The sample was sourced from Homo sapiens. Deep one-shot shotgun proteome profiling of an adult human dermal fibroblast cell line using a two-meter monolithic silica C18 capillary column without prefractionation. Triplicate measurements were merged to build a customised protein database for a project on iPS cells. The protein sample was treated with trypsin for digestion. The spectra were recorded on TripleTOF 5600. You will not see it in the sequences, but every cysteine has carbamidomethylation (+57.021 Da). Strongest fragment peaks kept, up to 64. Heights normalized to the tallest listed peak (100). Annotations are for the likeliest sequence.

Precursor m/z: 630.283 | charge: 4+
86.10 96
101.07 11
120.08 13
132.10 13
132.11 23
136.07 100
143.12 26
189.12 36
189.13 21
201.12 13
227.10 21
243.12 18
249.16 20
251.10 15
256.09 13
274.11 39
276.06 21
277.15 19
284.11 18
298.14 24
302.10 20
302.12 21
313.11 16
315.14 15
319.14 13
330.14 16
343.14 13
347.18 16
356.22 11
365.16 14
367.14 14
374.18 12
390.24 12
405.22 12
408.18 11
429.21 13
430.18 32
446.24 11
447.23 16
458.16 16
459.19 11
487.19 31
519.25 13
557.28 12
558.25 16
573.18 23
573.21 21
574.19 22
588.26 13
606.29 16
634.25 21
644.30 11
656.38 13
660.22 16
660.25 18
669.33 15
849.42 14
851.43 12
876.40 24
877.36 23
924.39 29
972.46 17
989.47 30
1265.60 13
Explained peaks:
y8: 924.39
b3: 430.18
b4: 487.19
b7: 876.40
b8: 989.47
b10: 1265.60
b2-18: 284.11
b8-17: 972.46
int. PEA: 298.14
int. LEL: 356.22
int. LYL: 390.24
int. QGFL: 446.24
int. GFLE: 447.23
imm(L/I): 86.10
imm(Q): 101.07
imm(F): 120.08
imm(Y): 136.07
Suggested sequence: DWQGFLELYLQNSPEACDYGL
Match probability: 0.90
Formula: C114H160N26O37S
Calculated monoisotopic mass: 2517.1158 Da
Intensity explained: 38%
Bonds covered: 6 of 20
Protein match: Glutathione S-transferase omega-1 (GSTO1, P78417)
Location: 221-241
Protein's organism: Homo sapiens
Neutral mass: 2517.103 Da
Stretches of unproven order: D1-Q3, F5-E7, Y9-L10, Q11-S13, P14-L21